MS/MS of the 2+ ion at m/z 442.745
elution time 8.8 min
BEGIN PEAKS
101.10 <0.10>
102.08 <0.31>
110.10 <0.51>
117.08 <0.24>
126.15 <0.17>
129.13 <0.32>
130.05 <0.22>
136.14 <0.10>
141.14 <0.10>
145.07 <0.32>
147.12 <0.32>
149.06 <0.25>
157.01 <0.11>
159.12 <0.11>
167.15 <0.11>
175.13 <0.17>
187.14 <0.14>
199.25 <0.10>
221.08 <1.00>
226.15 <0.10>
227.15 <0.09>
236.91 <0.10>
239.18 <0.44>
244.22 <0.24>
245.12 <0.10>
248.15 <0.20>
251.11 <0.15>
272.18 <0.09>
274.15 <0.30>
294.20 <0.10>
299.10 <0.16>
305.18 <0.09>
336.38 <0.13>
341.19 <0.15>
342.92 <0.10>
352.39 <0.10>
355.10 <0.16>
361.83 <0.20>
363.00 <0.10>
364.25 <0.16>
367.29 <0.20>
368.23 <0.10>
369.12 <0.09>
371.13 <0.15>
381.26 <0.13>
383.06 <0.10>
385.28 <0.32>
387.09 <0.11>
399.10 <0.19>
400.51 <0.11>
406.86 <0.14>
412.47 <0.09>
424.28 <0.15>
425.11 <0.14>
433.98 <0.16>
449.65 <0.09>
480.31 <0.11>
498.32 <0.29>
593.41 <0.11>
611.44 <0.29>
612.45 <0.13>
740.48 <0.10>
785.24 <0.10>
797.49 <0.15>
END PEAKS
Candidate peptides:
1. SGEILHTK (firm)
Modifications: none
Monoisotopic mass: 883.4763 Da
Matched intensity: 34%
Backbone bonds with an ion: 7 of 7
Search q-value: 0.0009
Protein: Interferon gamma receptor 1 (Ifngr1, P15261)
Location: 188-195
Organism: Mus musculus
Identified fragments: imm H 110.10; a2 117.08; y1-H2O 129.13; b2 145.07; y1 147.12; y2 248.15; b3 274.15; y3 385.28; prec-H2O++ 433.98; y4-H2O 480.31; y4 498.32; y5-H2O 593.41; y5 611.44; y5 iso1 612.45; y6 740.48; y7 797.49

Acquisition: This sample is of Mus musculus origin. Experimental condition: material: pancreatic cancer cells; genotype: wild type (parental); extract: cell surface biotinylation enrichment. Proteins were digested with trypsin. For these measurements the instrument was Orbitrap Fusion Lumos and fragmentation was done by HCD. Fragment masses are of low resolution, good to about 0.5 m/z.